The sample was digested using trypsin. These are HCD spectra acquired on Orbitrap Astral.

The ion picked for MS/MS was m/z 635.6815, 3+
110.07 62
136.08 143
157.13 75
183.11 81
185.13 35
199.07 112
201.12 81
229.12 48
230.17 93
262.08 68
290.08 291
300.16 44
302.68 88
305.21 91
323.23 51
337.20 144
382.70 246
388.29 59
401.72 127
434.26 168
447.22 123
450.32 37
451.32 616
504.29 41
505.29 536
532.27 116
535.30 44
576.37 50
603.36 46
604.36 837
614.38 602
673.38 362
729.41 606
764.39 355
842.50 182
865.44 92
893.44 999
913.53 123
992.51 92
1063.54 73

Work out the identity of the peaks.
893.44 b5
604.36 b3
451.32 y1
729.41 y3
614.38 y2
505.29 b2
764.39 b4
290.08 C(cam)E internal
842.50 y4
434.26 b1
136.08 imm Y
913.53 y5
865.44 a5
992.51 b6
305.21 tag ion
201.12 EV-CO internal
157.13 AL-CO internal
1063.54 b7
262.08 C(cam)E-CO internal
576.37 a3
229.12 EV internal
300.16 EVA internal
185.13 AL internal

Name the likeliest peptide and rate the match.
(tmtpro)-EAVC(cam)EVALDYK(tmtpro)
Assignment confidence: confident